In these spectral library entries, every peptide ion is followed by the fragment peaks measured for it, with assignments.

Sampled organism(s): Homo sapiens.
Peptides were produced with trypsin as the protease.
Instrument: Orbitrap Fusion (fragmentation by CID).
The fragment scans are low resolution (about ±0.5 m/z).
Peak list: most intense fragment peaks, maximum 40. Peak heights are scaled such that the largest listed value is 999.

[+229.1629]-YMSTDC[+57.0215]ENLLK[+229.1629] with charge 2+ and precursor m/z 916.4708
376.29 550 y1
393.37 185 b1
611.11 175 b3
716.37 301 y4
781.77 210
827.30 999 b5
831.12 168
839.19 187
845.43 173 y5
850.86 206
852.31 181
854.31 183
860.05 168
862.72 255
866.50 186
873.20 289
874.50 353
876.32 267
882.61 168
883.26 192
884.34 301
885.80 217
888.48 218
889.17 282
894.04 190
894.93 230
896.52 379
898.29 774
907.46 619 precursor-H2O 2+
1005.39 903 y6
1116.14 197 b7
1120.33 169 y7
1230.31 245 b8
1308.49 346 y9
1343.38 276 b9
1439.66 452 y10
1456.60 468 b10
1674.88 280
1676.86 213
1677.89 447
Est. probability: 0.99